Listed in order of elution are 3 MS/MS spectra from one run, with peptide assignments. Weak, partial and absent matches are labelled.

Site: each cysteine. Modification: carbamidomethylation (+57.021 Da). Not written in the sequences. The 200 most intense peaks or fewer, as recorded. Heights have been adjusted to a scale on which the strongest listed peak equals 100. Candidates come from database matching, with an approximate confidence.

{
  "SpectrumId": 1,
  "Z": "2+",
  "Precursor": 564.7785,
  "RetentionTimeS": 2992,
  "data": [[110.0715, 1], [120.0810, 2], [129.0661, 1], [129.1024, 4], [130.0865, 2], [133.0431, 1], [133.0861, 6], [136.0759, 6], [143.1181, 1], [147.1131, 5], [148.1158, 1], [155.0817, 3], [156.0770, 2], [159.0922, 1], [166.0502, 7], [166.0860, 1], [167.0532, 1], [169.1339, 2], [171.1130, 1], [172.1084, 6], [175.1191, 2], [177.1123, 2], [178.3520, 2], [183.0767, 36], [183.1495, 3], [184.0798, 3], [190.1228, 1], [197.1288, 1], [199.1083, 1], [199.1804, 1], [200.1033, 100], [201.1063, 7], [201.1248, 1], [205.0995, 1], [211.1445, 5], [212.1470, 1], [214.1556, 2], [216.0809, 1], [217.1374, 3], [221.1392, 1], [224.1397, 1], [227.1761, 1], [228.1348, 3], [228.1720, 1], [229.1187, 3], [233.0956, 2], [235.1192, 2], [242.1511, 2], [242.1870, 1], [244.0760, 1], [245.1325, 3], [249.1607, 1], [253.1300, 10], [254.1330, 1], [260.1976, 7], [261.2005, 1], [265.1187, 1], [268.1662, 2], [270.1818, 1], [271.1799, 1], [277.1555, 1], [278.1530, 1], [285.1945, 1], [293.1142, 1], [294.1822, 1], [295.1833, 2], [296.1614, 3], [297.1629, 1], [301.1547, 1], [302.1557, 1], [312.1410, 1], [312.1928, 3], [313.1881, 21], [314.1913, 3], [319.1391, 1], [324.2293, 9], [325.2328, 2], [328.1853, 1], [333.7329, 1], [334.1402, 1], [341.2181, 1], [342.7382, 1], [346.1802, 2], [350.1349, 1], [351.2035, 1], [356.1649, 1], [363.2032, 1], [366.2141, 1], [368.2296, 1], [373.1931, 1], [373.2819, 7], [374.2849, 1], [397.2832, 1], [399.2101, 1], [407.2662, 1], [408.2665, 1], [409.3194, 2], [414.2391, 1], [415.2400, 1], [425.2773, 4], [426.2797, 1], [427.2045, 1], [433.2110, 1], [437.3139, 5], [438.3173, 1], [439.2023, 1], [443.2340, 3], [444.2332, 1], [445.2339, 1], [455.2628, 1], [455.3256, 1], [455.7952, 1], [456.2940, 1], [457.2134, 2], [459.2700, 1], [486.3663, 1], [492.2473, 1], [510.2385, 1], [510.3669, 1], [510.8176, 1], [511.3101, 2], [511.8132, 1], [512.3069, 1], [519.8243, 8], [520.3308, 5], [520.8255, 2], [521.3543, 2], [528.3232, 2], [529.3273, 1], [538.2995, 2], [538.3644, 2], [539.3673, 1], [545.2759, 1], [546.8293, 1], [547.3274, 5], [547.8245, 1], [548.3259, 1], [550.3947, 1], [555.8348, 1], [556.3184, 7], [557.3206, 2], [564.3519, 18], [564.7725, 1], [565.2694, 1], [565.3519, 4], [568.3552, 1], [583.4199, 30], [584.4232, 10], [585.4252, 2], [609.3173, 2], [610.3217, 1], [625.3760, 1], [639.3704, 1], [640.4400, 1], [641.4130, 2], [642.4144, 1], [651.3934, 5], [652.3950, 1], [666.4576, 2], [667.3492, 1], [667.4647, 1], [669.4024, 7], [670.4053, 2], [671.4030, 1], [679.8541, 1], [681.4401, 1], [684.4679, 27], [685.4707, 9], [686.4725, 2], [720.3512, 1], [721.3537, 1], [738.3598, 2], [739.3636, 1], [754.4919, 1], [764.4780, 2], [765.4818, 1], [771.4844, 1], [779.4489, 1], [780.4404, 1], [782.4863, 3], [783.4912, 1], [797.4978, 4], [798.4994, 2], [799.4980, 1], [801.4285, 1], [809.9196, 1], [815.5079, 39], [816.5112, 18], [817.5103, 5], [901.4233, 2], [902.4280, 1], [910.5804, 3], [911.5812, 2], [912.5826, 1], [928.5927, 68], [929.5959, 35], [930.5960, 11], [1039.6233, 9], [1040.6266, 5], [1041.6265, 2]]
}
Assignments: 156.0770: y1+; 253.1300: y2+; 366.2141: y3+; 609.3173: y5+; 738.3598: y6+; 901.4233: y7+; 228.1348: b3+; 235.1192: y2-H2O+; 720.3512: y6-H2O+; 110.0715: imm. H; 136.0759: imm. Y; 159.0922: imm. W; 254.1330: y2+ iso1; 610.3217: y5+ iso1; 721.3537: y6-H2O+ iso1; 739.3636: y6+ iso1; 902.4280: y7+ iso1
Candidate peptides:
  GGLYEGWLPH	0.70
  something unlisted	0.30

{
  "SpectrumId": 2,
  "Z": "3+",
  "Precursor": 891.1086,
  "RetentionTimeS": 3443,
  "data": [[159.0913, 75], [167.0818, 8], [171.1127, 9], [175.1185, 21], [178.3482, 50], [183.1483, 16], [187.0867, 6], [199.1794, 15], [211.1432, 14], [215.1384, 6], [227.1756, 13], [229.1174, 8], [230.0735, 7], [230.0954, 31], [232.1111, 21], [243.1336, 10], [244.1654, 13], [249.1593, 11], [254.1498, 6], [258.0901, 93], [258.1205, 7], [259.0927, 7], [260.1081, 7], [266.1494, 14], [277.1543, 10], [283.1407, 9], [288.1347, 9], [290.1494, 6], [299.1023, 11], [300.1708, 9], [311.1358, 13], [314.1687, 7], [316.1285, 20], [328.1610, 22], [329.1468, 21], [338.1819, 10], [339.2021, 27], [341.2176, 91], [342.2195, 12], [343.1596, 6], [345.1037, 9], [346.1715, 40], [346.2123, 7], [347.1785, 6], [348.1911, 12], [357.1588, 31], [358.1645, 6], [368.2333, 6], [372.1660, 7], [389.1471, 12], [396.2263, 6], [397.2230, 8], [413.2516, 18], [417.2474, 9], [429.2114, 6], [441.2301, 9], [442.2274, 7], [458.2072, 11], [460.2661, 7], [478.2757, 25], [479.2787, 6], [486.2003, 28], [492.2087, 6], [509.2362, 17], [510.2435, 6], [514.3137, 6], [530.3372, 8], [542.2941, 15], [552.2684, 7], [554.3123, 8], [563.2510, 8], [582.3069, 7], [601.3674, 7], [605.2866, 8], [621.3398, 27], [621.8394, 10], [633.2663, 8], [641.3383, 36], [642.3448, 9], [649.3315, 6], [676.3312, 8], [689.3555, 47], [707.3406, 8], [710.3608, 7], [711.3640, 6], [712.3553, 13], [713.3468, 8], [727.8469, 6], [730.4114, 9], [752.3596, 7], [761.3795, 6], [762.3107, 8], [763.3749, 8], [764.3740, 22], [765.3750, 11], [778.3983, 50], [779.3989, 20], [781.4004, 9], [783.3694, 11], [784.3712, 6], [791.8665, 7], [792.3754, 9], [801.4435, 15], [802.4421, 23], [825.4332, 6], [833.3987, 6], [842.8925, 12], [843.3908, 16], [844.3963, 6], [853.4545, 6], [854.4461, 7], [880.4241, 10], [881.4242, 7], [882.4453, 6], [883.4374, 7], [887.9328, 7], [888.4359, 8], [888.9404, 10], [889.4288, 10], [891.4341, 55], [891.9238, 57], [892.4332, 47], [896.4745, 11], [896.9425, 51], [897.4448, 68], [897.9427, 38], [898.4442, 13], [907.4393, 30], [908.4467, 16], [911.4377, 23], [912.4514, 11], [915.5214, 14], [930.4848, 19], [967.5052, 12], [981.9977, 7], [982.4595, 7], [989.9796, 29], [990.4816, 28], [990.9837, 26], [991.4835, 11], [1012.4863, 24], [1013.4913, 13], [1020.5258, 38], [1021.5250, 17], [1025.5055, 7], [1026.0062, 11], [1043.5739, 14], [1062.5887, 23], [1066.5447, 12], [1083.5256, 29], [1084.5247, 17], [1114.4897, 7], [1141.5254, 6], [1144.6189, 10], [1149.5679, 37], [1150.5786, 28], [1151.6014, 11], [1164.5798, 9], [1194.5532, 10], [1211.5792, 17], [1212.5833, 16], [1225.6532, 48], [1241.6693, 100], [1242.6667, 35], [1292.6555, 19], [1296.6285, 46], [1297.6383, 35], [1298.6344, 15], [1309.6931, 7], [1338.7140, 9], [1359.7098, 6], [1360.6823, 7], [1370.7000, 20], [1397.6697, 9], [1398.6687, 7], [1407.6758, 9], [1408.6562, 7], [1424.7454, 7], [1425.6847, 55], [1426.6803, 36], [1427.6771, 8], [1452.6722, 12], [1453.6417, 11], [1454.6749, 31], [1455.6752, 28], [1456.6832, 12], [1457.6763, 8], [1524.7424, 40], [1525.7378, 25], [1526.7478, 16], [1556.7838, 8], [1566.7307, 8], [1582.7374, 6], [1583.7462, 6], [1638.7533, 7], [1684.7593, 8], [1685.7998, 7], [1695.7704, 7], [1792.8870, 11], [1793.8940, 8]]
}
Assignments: 244.1654: y2+; 341.2176: y3+; 171.1127: y3++; 478.2757: y4+; 707.3406: y7+; 764.3740: y8+; 911.4377: y9+; 1012.4863: y10+; 1083.5256: y11+; 1211.5792: y12+; 1397.6697: y13+; 1454.6749: y14+; 727.8469: y14++; 1582.7374: y15+; 791.8665: y15++; 1792.8870: y17+; 896.9425: y17++; 989.9796: y18++; 1025.5055: y19++; 1292.6555: y23++; 346.1715: b3+; 509.2362: b4+; 460.2661: y4-H2O+; 1194.5532: y12-NH3+; 783.3694: y15-NH3++; 887.9328: y17-H2O++; 888.4359: y17-NH3++; 328.1610: b3-H2O+; 329.1468: b3-NH3+; 492.2087: b4-NH3+; 605.2866: b5-NH3+; 676.3312: b6-NH3+; 338.1819: b6-H2O++; 339.2021: internal PLQ; 348.1911: internal YIA; 372.1660: internal QGW; 396.2263: internal PLQG; 397.2230: internal WPL; 582.3069: internal PLQGW; 710.3608: internal PLQGWQ; 159.0913: imm. W; 342.2195: y3+ iso1; 347.1785: b3+ iso1; 479.2787: y4+ iso1; 510.2435: b4+ iso1; 711.3640: internal PLQGWQ iso1; 765.3750: y8+ iso1; 792.3754: y15++ iso1; 888.9404: y17-NH3++ iso1; 897.4448: y17++ iso1; 897.9427: y17++ iso2; 898.4442: y17++ iso3; 990.4816: y18++ iso1; 990.9837: y18++ iso2; 991.4835: y18++ iso3; 1013.4913: y10+ iso1; 1026.0062: y19++ iso1; 1084.5247: y11+ iso1; 1212.5833: y12+ iso1; 1398.6687: y13+ iso1; 1455.6752: y14+ iso1; 1456.6832: y14+ iso2; 1457.6763: y14+ iso3; 1583.7462: y15+ iso1; 1793.8940: y17+ iso1
Candidate peptides:
  SSK(carb)YIAWPLQGWQATFGGGDHPPK	0.85
  something unlisted	0.15
PTMs: carbamylation on K3; Theoretical neutral mass: 2670.2979 Da

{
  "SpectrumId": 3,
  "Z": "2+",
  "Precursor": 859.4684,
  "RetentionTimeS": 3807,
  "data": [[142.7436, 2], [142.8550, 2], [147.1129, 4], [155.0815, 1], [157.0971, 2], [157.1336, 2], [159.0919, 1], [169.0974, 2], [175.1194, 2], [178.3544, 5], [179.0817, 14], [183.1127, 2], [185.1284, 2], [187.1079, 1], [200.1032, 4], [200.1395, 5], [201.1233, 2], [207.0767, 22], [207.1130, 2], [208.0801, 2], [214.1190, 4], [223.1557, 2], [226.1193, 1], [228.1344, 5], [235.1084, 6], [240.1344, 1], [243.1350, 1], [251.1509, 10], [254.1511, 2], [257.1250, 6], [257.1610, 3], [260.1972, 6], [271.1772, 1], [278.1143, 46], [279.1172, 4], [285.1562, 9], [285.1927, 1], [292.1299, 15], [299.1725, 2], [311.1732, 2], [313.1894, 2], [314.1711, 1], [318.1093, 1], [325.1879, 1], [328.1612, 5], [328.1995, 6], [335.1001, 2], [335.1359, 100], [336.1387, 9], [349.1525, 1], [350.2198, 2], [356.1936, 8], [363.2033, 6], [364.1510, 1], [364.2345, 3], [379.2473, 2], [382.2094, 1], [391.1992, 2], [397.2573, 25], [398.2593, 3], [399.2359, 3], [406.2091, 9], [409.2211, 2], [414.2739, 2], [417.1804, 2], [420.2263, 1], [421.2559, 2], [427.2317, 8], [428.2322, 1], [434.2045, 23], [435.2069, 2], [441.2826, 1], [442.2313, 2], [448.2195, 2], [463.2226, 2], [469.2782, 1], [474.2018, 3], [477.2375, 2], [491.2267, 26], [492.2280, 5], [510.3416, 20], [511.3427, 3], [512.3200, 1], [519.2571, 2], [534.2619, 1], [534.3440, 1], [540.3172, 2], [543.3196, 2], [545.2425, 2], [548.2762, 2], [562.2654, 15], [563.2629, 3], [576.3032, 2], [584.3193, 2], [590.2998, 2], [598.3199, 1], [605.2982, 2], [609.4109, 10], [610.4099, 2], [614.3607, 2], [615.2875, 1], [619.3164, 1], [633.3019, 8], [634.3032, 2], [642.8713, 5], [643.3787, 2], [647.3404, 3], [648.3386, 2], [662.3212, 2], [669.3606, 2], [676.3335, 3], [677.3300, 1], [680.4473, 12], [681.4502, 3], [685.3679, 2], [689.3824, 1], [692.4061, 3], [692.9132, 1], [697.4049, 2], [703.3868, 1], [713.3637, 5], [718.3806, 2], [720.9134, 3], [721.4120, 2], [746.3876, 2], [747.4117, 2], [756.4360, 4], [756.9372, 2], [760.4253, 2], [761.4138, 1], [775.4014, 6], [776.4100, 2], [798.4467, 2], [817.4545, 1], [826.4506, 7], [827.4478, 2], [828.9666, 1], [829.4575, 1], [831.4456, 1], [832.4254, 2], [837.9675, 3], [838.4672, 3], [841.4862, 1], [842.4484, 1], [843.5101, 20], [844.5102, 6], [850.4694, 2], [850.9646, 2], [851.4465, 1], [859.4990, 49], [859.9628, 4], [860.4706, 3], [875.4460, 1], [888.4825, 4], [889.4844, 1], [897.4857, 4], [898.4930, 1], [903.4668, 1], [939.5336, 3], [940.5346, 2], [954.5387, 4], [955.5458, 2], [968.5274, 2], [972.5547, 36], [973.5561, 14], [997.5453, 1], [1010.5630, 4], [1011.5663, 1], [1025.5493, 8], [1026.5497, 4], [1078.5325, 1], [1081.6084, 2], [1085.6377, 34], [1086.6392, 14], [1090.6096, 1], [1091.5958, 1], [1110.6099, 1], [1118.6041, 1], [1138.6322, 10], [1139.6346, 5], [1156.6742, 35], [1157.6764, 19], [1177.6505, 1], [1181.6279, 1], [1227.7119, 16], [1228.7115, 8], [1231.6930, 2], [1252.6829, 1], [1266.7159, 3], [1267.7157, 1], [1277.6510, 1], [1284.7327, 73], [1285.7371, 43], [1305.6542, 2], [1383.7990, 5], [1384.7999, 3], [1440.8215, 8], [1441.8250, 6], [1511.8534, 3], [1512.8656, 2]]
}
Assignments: 147.1129: y1+; 260.1972: y2+; 397.2573: y3+; 510.3416: y4+; 609.4109: y5+; 680.4473: y6+; 843.5101: y7+; 972.5547: y8+; 1085.6377: y9+; 543.3196: y9++; 1156.6742: y10+; 1227.7119: y11+; 614.3607: y11++; 1284.7327: y12+; 642.8713: y12++; 1383.7990: y13+; 692.4061: y13++; 1440.8215: y14+; 720.9134: y14++; 1511.8534: y15+; 756.4360: y15++; 207.0767: b1+; 278.1143: b2+; 335.1359: b3+; 434.2045: b4+; 491.2267: b5+; 562.2654: b6+; 633.3019: b7+; 746.3876: b8+; 379.2473: y3-H2O+; 954.5387: y8-H2O+; 1266.7159: y12-H2O+; 615.2875: b7-H2O+; 179.0817: a1+; 406.2091: a4+; 850.4694: precursor-H2O++; 157.0971: internal GV; 157.1336: internal AI-CO; 185.1284: internal AI; 200.1032: internal GAA; 207.1130: internal YA-CO; 214.1190: internal GVG; 223.1557: internal LH-CO; 228.1344: internal AGV; 235.1084: internal YA; 243.1350: internal IE; 251.1509: internal LH; 285.1562: internal AGVG; 299.1725: internal VGAA; 313.1894: internal GAAI; 314.1711: internal AIE; 350.2198: internal VLH; 364.1510: internal EYA; 364.2345: internal LHL; 421.2559: internal AVLH; 463.2226: internal EYAV; 477.2375: internal AIEY; 208.0801: b1+ iso1; 279.1172: b2+ iso1; 336.1387: b3+ iso1; 398.2593: y3+ iso1; 435.2069: b4+ iso1; 492.2280: b5+ iso1; 511.3427: y4+ iso1; 610.4099: y5+ iso1; 634.3032: b7+ iso1; 643.3787: y12++ iso1; 681.4502: y6+ iso1; 692.9132: y13++ iso1; 721.4120: y14++ iso1; 756.9372: y15++ iso1; 844.5102: y7+ iso1; 850.9646: precursor-H2O++ iso1; 955.5458: y8-H2O+ iso1; 973.5561: y8+ iso1; 1086.6392: y9+ iso1; 1157.6764: y10+ iso1; 1228.7115: y11+ iso1; 1267.7157: y12-H2O+ iso1; 1285.7371: y12+ iso1; 1384.7999: y13+ iso1; 1441.8250: y14+ iso1; 1512.8656: y15+ iso1
Candidate peptides:
  (carb)-YAGVGAAIEYAVLHLK	0.90
PTMs: carbamylation on the N-terminus; Theoretical neutral mass: 1716.9199 Da

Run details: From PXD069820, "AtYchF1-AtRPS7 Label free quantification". In terms of species, the sample is from Arabidopsis thaliana. Label-free proteomics of Arabidopsis seedlings overexpressing AtYchF1 or AtRPS7 in their respective knockdown mutant backgrounds. Lines expressing interaction-deficient mutant forms are included to assess the functional significance of the YchF1–RPS7 interaction, with Columbia wild type as a control. Conditions of this sample: material: whole seedlings; time: 11 days old. Digestion: trypsin. The mass spectrometer used was Orbitrap Fusion Lumos, with HCD as the fragmentation method.